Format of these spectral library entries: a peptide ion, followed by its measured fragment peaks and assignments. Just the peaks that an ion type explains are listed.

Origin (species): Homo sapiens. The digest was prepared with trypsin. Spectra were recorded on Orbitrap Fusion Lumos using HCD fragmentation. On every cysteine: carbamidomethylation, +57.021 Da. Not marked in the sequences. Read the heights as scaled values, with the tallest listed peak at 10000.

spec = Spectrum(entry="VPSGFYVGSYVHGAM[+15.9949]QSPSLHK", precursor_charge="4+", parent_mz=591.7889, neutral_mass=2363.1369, ions={
    120.080: (2126, "Imm-F"),
    129.102: (2638, "y(1)-H2O"),
    136.076: (4697, "Imm-Y"),
    147.112: (2204, "y(1)"),
    169.132: (1405, "a(2)"),
    197.127: (1835, "b(2)"),
    266.160: (1022, "y(2)-H2O"),
    291.173: (1076, "y(5)++"),
    389.181: (1031, "internal PSGF"),
    435.231: (1026, "internal PSLH"),
    488.247: (1599, "b(5)"),
    552.241: (2414, "internal PSGFY"),
    567.024: (2054, "y(21)++++"),
    567.276: (2530, "y(21)++++ iso1"),
    581.339: (10000, "y(5)"),
    604.794: (1745, "y(11)++"),
    651.312: (6111, "b(6)"),
    654.324: (1052, "y(12)++"),
    668.370: (1035, "y(6)"),
    711.347: (1375, "b(14)++"),
    735.851: (1555, "y(13)++"),
    775.885: (1339, "y(15)-CH4SO++"),
    776.386: (1725, "y(15)-CH4SO++ iso1"),
    779.376: (1536, "y(14)++"),
    784.856: (2488, "b(15)++"),
    798.883: (1570, "y(15)-H2O++"),
    807.888: (6517, "y(15)++"),
    857.422: (1263, "y(16)++"),
    857.922: (1510, "y(16)++ iso1"),
    938.958: (1283, "y(17)++"),
    1071.518: (1235, "y(10)")
})
Confidence in the match: firm, 99%

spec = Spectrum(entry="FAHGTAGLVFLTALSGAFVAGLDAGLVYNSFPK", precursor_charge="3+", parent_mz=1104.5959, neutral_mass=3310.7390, ions={
    120.081: (4178, "Imm-F"),
    129.102: (1897, "y(1)-H2O"),
    244.165: (4354, "y(2)"),
    592.306: (1967, "y(5)"),
    599.335: (3324, "b(12)-H2O++"),
    608.329: (1960, "b(12)++"),
    634.845: (4848, "b(13)-H2O++"),
    643.859: (1894, "b(13)++"),
    700.385: (1726, "b(14)++"),
    755.369: (5021, "b(8)"),
    763.412: (2231, "b(16)-H2O++"),
    798.930: (1816, "b(17)-H2O++"),
    807.940: (2001, "b(17)++"),
    854.447: (5687, "b(9)"),
    967.534: (2291, "y(8)"),
    1001.528: (3709, "b(10)"),
    1024.538: (5411, "y(9)"),
    1095.581: (4472, "y(10)"),
    1096.600: (2695, "b(11)-H2O"),
    1114.600: (4023, "b(11)"),
    1210.596: (6474, "y(11)"),
    1215.657: (1854, "b(12)"),
    1268.687: (2025, "b(13)-H2O"),
    1323.698: (2124, "y(12)"),
    1380.709: (10000, "y(13)"),
    1399.791: (2201, "b(14)"),
    1451.751: (7341, "y(14)"),
    1486.796: (1785, "b(15)"),
    1550.842: (3608, "y(15)"),
    1614.858: (1777, "b(17)")
})
Confidence in the match: good, 90%

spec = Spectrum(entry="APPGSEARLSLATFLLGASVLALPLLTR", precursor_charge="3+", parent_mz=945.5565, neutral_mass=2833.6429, ions={
    120.081: (1042, "Imm-F"),
    141.102: (1435, "a(2)"),
    169.096: (1120, "b(2)"),
    175.118: (709, "y(1)"),
    599.387: (6458, "y(5)"),
    617.333: (1524, "b(13)-H2O++"),
    626.338: (1893, "b(13)++"),
    690.867: (2980, "b(14)-H2O++"),
    699.871: (2717, "b(14)++"),
    712.473: (4825, "y(6)"),
    756.412: (3661, "b(15)++"),
    783.508: (7128, "y(7)"),
    812.953: (2043, "b(16)++"),
    841.467: (1865, "b(17)++"),
    841.966: (2207, "b(17)++ iso1"),
    876.983: (1481, "b(18)++"),
    896.593: (10000, "y(8)"),
    911.493: (1965, "b(19)-H2O++"),
    961.525: (775, "b(20)-NH3++"),
    995.662: (3002, "y(9)"),
    1079.576: (1593, "b(11)"),
    1082.693: (4809, "y(10)"),
    1150.620: (1055, "b(12)"),
    1153.732: (2231, "y(11)"),
    1210.749: (7847, "y(12)"),
    1251.669: (975, "b(13)"),
    1323.841: (2107, "y(13)"),
    1333.781: (1124, "y(26)++"),
    1334.286: (2161, "y(26)++ iso1"),
    1398.736: (1361, "b(14)"),
    1511.823: (1515, "b(15)")
})
Confidence in the match: firm, 99%